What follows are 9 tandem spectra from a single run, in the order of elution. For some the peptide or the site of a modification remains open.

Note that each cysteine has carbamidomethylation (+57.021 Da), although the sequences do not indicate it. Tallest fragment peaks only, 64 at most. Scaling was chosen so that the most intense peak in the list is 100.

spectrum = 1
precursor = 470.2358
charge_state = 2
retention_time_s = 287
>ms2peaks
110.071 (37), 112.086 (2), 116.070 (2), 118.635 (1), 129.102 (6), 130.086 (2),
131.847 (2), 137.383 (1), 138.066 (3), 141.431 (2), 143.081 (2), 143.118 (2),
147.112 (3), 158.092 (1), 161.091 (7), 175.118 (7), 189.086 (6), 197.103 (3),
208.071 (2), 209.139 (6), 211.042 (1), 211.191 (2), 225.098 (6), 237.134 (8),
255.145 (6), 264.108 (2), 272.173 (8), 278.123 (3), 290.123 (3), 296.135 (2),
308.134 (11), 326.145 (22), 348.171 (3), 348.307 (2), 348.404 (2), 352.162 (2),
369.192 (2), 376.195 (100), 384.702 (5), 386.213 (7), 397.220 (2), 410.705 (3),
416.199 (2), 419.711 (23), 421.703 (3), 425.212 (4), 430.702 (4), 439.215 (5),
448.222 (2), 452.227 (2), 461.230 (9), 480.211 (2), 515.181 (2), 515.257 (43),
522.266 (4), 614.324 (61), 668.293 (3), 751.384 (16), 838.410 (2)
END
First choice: TSHVENPR
Confidence: 99%
Formula: C38H62N14O14
Mass error: +0.1 ppm
Share of listed intensity explained: 83%
Precursor neutral mass: 938.457 Da
Interpreted peaks:
  110.071 imm. H
  112.086 imm. R-NH3
  158.092 y1-NH3
  161.091 a2
  175.118 y1
  189.086 b2
  197.103 int. SH-CO
  209.139 int. HV-CO
  225.098 int. SH
  237.134 int. HV
  255.145 y2-NH3
  272.173 y2
  308.134 b3-H2O
  326.145 b3
  376.195 y6(2+)
  386.213 y3
  397.220 a4
  410.705 y7-H2O(2+)
  419.711 y7(2+)
  425.212 b4
  461.230 precursor-H2O(2+)
  515.257 y4
  614.324 y5
  668.293 b6
  751.384 y6
  838.410 y7

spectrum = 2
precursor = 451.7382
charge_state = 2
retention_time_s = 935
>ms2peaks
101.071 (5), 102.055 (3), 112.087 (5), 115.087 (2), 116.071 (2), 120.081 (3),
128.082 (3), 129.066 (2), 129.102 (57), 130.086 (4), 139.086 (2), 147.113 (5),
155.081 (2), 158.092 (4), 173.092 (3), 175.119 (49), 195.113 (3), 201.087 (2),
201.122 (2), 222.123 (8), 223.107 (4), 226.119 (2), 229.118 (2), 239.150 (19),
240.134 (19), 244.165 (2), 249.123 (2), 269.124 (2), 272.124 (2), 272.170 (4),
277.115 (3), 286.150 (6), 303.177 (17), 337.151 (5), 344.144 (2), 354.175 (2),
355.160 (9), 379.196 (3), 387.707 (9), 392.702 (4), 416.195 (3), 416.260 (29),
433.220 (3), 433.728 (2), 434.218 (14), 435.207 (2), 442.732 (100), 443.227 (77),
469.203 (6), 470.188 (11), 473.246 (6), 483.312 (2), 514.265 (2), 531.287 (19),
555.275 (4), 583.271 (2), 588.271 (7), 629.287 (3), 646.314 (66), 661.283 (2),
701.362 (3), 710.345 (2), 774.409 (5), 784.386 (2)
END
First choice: no peptide assigned
Precursor neutral mass: 901.462 Da

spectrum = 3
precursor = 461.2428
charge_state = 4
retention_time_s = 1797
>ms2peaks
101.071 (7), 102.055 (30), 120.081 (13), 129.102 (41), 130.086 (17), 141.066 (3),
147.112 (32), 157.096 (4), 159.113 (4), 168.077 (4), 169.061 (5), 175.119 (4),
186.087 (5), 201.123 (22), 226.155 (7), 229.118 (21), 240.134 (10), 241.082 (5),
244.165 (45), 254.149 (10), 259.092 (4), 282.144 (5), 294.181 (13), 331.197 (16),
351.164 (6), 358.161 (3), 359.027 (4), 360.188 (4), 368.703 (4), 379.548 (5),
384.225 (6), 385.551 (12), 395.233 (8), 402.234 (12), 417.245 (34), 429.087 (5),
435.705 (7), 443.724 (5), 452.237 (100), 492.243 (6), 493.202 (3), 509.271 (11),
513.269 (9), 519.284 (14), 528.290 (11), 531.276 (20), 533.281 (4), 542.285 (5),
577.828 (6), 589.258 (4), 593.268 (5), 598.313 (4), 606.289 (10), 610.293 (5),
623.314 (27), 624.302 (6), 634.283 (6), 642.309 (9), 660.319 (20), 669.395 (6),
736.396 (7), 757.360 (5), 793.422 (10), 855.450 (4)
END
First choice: VEEKPAKVDSVEEASPK
Confidence: 99%
Formula: C79H132N20O30
Mass error: +0.1 ppm
Share of listed intensity explained: 43%
Precursor neutral mass: 1840.942 Da
Interpreted peaks:
  102.055 imm. E
  129.102 y1-H2O
  130.086 y1-NH3
  147.112 y1
  157.096 y3-H2O(2+)
  201.123 a2
  226.155 y2-H2O
  229.118 b2
  244.165 y2
  331.197 y3
  358.161 b3
  384.225 y4-H2O
  402.234 y4
  513.269 y5-H2O
  531.276 y5
  533.281 b10-H2O(2+)
  542.285 b10(2+)
  642.309 y6-H2O
  660.319 y6

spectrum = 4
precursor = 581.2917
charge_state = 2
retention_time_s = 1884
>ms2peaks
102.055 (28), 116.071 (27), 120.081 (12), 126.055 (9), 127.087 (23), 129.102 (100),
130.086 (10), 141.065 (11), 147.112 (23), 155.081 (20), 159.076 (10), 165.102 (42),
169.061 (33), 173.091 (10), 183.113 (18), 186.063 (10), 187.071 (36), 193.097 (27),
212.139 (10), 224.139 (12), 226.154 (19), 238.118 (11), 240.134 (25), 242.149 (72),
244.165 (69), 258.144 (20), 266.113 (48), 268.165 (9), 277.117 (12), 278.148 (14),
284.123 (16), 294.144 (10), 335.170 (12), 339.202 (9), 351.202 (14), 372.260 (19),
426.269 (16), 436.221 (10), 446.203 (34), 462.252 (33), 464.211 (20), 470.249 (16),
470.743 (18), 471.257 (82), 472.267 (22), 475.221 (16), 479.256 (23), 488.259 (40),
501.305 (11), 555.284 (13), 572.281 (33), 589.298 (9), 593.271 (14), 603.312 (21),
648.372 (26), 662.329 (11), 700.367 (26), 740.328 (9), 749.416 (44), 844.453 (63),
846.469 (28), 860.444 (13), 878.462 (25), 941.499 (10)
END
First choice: no peptide assigned
Precursor neutral mass: 1160.569 Da

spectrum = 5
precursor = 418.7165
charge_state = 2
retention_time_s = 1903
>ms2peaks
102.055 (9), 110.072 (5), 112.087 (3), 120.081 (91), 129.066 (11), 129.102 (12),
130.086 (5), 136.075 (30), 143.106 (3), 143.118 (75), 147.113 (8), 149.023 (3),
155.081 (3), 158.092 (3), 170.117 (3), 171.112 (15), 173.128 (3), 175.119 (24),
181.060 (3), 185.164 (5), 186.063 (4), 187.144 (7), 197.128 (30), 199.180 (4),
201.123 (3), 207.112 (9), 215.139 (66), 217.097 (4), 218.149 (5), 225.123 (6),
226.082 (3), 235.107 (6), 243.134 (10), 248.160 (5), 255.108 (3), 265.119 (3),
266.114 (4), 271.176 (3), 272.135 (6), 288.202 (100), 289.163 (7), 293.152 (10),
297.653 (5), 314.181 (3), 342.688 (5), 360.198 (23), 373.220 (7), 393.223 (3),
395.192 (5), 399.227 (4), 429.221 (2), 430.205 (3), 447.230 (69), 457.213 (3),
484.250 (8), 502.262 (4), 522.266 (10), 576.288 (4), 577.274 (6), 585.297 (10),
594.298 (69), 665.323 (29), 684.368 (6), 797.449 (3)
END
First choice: EIFSANR
Confidence: 80%
Other possibilities: ELFSANR 10%
The I/L forms fit the peaks equally well.
Precursor neutral mass: 835.418 Da
Interpreted peaks for the first candidate:
  102.055 a1
  112.087 imm. R-NH3
  120.081 imm. F
  158.092 y1-NH3
  175.119 y1
  207.112 int. FS-CO
  215.139 a2
  217.097 int. FS-H2O
  225.123 b2-H2O
  235.107 int. FS
  243.134 b2
  272.135 y2-NH3
  289.163 y2
  297.653 y5(2+)
  360.198 y3
  429.221 y4-H2O
  430.205 y4-NH3
  447.230 y4
  576.288 y5-H2O
  577.274 y5-NH3
  594.298 y5

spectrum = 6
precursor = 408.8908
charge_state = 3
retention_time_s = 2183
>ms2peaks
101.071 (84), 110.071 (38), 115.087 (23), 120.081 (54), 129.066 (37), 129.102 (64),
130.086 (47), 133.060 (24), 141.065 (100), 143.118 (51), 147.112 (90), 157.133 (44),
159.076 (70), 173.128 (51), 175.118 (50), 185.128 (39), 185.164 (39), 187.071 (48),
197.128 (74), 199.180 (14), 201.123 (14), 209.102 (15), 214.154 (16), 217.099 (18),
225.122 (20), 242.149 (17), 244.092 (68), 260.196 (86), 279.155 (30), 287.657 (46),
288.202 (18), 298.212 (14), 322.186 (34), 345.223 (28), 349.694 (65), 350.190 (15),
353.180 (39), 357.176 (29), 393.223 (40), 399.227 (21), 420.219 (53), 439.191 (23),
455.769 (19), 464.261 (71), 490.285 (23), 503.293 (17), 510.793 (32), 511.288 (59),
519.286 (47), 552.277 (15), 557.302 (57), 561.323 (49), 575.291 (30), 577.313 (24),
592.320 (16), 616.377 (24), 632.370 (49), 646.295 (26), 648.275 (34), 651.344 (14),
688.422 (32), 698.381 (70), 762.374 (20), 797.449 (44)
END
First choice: ADQLVHATEIK
Confidence: 99%
Formula: C53H89N15O18
Mass error: -0.4 ppm
Share of listed intensity explained: 39%
Precursor neutral mass: 1223.651 Da
Interpreted peaks:
  101.071 imm. Q
  110.071 imm. H
  129.102 y1-H2O
  130.086 y1-NH3
  147.112 y1
  159.076 a2
  187.071 b2
  260.196 y2
  349.694 y6(2+)
  357.176 int. DQL
  399.227 y7(2+)
  439.191 int. HATE
  455.769 y8(2+)
  490.285 y4
  510.793 y9-H2O(2+)
  511.288 y9-NH3(2+)
  561.323 y5
  577.313 y10(2+)
  698.381 y6
  797.449 y7

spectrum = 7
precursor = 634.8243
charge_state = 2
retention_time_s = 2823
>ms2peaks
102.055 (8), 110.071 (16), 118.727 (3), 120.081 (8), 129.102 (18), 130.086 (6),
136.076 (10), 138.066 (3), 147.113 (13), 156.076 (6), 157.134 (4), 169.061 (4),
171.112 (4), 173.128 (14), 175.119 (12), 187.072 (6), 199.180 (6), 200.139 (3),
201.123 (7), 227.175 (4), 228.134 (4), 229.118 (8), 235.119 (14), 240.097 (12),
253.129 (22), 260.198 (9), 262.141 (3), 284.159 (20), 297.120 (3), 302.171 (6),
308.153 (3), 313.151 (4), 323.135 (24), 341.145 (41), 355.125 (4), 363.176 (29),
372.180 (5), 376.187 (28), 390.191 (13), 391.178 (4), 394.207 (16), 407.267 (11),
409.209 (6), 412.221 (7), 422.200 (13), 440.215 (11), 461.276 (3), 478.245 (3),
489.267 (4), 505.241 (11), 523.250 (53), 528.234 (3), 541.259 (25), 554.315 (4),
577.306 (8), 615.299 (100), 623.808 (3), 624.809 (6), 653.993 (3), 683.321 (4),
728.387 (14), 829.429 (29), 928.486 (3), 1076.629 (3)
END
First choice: no peptide assigned
Precursor neutral mass: 1267.634 Da

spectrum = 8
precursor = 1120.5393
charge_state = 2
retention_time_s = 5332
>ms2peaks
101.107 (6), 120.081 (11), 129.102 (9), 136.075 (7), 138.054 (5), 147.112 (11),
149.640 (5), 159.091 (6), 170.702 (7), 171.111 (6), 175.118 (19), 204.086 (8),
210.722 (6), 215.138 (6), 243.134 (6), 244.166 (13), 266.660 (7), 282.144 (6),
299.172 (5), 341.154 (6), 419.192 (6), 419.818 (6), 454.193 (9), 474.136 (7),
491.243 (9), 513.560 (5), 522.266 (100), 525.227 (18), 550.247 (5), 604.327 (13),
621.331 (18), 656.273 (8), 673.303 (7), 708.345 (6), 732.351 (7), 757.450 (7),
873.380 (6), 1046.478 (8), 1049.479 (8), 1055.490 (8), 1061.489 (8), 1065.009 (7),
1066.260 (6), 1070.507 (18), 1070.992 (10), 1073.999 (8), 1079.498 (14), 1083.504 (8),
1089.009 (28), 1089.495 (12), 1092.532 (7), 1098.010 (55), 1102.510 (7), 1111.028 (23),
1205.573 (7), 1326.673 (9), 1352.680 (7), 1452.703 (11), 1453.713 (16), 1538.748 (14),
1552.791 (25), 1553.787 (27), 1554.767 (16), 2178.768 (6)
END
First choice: no confident match
Precursor neutral mass: 2239.064 Da

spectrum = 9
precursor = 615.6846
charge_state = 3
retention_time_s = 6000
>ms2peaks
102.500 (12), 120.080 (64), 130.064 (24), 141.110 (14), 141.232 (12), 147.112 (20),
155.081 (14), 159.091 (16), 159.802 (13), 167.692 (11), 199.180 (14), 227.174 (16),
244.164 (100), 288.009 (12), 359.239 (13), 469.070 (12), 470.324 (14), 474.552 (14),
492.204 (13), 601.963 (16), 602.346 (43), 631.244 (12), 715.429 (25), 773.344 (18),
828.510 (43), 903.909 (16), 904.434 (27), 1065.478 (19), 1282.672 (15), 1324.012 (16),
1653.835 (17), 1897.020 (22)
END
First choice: EAFSGIDALIILTSAVPK
Confidence: 90%
Formula: C85H141N19O26
Mass error: +1.3 ppm
Share of listed intensity explained: 55%
Precursor neutral mass: 1844.032 Da
Interpreted peaks:
  120.080 imm. F
  147.112 y1
  199.180 int. LI-CO
  227.174 int. LI
  244.164 y2
  492.204 b5
  602.346 y6
  715.429 y7
  773.344 b8-H2O
  828.510 y8
  904.434 b9

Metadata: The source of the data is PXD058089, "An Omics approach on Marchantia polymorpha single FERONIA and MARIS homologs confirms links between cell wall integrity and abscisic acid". Source species: Marchantia polymorpha. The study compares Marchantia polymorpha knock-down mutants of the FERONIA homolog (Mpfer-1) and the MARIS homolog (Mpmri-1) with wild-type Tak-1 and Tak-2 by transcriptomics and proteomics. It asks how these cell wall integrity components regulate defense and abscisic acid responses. Conditions of this sample: run type: fraction series; material: thallus with rhizoids; pooled conditions: Tak-1, Tak-2, Mpfer-1, Mpmri-1; extract: strong cation exchange fractionation; fraction: SCX fraction 7. Cleavage enzyme: trypsin. The mass spectrometer used was Q Exactive Plus, with HCD as the fragmentation method.